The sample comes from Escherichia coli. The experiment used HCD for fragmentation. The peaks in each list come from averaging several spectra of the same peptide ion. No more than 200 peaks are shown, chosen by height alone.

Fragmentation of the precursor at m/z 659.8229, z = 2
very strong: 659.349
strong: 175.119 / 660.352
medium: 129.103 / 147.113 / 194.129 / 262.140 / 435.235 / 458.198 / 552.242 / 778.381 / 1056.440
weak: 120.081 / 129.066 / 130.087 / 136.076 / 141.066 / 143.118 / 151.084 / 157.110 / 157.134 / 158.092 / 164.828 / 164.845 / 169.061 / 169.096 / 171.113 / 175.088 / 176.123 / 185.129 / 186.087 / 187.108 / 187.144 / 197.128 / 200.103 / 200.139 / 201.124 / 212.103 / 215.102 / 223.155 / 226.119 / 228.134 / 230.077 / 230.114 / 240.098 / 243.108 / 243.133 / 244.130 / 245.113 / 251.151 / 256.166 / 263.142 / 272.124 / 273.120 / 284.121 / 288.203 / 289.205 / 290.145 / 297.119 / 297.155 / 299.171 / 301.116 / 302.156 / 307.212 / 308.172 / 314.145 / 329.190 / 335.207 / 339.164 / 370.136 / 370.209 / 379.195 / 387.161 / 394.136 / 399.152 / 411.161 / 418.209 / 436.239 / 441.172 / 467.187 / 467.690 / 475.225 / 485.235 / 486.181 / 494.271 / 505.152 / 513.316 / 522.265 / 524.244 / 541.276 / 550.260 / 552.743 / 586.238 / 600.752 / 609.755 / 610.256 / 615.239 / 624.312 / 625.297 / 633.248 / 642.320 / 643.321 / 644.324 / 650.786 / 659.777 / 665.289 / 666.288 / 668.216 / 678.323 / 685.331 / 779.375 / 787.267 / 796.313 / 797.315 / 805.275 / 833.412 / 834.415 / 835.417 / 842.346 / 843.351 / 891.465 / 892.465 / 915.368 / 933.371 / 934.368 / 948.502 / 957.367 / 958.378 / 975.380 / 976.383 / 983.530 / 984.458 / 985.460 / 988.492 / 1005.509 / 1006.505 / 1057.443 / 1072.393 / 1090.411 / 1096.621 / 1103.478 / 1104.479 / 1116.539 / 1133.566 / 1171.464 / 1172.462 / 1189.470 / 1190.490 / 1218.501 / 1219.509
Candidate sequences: {"GQQNLIDDPYR": "99%"}
Elemental formula: C56H87N17O20
Calculated mass: 1317.6313 Da
Explained intensity: 19%
Species: Escherichia coli
Order taken from the database: G1-Q2, P9-Y10
Peak labels:
mz,ion
136.076,immonium Y
157.110,y1-H2O
158.092,a2
169.061,b2-NH3
175.119,y1
176.123,y1 iso1
186.087,b2
297.119,b3-NH3
314.145,b3
411.161,b4-NH3
418.209,y3-NH3
435.235,y3
436.239,y3 iso1
524.244,b5-NH3
541.276,b5
550.260,y4
665.289,y5
666.288,y5 iso1
778.381,y6
779.375,y6 iso1
891.465,y7
892.465,y7 iso1
988.492,y8-NH3
1005.509,y8
1006.505,y8 iso1
1116.539,y9-NH3
1133.566,y9